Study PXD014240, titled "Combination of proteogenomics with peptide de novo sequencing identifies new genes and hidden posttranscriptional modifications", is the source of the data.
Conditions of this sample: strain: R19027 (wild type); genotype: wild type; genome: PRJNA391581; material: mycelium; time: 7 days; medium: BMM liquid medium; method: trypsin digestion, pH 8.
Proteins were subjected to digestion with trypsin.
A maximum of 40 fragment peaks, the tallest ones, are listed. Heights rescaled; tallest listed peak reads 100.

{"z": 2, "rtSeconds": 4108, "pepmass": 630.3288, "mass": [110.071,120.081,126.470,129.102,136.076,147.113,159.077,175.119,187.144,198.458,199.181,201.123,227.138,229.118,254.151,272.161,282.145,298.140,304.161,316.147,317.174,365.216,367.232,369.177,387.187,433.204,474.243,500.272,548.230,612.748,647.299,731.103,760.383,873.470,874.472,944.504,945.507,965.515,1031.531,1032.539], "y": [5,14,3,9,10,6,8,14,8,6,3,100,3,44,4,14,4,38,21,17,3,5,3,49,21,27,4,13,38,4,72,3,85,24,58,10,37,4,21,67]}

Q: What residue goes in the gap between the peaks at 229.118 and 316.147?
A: The peaks are 87.029 apart, matching serine (S) with residue mass 87.032.

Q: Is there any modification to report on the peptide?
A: None.

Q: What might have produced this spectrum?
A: DLSALLVDEER - 0.99

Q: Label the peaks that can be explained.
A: 159.077 -> int(SA), 175.119 -> y1, 201.123 -> a2, 229.118 -> b2, 254.151 -> int(LSA-H2O), 272.161 -> int(LSA), 298.140 -> b3-H2O, 304.161 -> y2, 316.147 -> b3, 369.177 -> b4-H2O, 387.187 -> b4, 433.204 -> y3, 500.272 -> b5, 548.230 -> y4, 647.299 -> y5, 760.383 -> y6, 873.470 -> y7, 944.504 -> y8, 1031.531 -> y9